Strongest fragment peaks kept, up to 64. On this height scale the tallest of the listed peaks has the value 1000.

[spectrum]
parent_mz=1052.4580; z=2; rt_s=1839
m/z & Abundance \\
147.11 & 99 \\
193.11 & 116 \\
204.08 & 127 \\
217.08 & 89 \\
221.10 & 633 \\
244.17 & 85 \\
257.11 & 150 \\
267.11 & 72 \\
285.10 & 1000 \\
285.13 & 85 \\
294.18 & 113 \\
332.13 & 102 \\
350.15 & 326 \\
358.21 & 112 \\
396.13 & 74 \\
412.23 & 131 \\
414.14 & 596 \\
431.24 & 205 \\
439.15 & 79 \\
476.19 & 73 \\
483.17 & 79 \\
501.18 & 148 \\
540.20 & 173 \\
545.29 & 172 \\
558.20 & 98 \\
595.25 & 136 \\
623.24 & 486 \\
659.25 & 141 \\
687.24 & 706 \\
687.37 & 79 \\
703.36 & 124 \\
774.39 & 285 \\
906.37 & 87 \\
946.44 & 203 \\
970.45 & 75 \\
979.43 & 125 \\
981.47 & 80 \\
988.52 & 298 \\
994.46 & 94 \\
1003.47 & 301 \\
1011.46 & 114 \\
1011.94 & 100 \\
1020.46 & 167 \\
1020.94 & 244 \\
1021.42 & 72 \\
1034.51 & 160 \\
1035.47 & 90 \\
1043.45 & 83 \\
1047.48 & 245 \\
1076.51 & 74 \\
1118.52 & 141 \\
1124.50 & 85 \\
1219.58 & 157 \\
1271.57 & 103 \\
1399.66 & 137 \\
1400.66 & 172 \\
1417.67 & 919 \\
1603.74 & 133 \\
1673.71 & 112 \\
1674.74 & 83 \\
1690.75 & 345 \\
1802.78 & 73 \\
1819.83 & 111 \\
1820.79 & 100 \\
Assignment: M(ox)HESGEPTTATGDASANHFK, very strong
Modifications: oxidation on M1 | Backbone bonds with an ion: 15 of 19 | From protein: Mitochondrial ornithine transporter 1 (CELE_T10F2.2, Q10050) | Residues: 1-20 | Residues the ladder does not order: M1-H2, P7-T8, G12-D13, S15-A16
Fragment annotation:
m/z 147.11: y1
m/z 217.08: ES internal
m/z 221.10: b2-CH4SO
m/z 257.11: a2
m/z 267.11: HE internal
m/z 285.10: b2
m/z 285.13: HF internal
m/z 294.18: y2
m/z 350.15: b3-CH4SO
m/z 396.13: b3-H2O
m/z 414.14: b3
m/z 431.24: y3
m/z 483.17: b4-H2O
m/z 501.18: b4
m/z 545.29: y4
m/z 558.20: b5
m/z 623.24: b6-CH4SO
m/z 659.25: a6
m/z 687.24: b6
m/z 703.36: y6
m/z 774.39: y7
m/z 946.44: y9
m/z 1020.46: prec-CH4SO 2+
m/z 1043.45: prec-H2O 2+
m/z 1047.48: y10
m/z 1118.52: y11
m/z 1219.58: y12
m/z 1399.66: y14-H2O
m/z 1400.66: y14-NH3
m/z 1417.67: y14
m/z 1603.74: y16
m/z 1673.71: y17-NH3
m/z 1690.75: y17
m/z 1802.78: y18-NH3
m/z 1819.83: y18

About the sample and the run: Organisms in this study: Caenorhabditis elegans and Homo sapiens. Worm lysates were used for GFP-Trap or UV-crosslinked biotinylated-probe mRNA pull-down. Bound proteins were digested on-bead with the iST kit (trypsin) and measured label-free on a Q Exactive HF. The digesting enzyme was trypsin. Instrument = Q Exactive HF; fragmentation = HCD.